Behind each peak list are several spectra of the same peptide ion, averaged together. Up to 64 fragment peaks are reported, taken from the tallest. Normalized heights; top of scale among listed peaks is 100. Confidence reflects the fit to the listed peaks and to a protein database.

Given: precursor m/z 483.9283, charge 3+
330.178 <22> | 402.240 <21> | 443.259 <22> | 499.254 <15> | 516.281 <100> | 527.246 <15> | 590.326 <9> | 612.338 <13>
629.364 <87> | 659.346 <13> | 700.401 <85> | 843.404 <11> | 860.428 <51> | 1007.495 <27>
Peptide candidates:
  VVMLFC(cam)ALNNIR, 0.99
Modifications: carbamidomethylation on C6
Calculated monoisotopic mass: 1448.7632 Da
Intensity explained: 94%
Order not shown by the fragments: V1-M3, N10-R12
What each peak is:
402.240 y3
516.281 y4
629.364 y5
700.401 y6
860.428 y7
1007.495 y8
330.178 b3
443.259 b4
590.326 b5
499.254 y4-NH3
612.338 y5-NH3
843.404 y7-NH3

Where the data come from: The sample is from Zea mays. The spectra were recorded with CID fragmentation.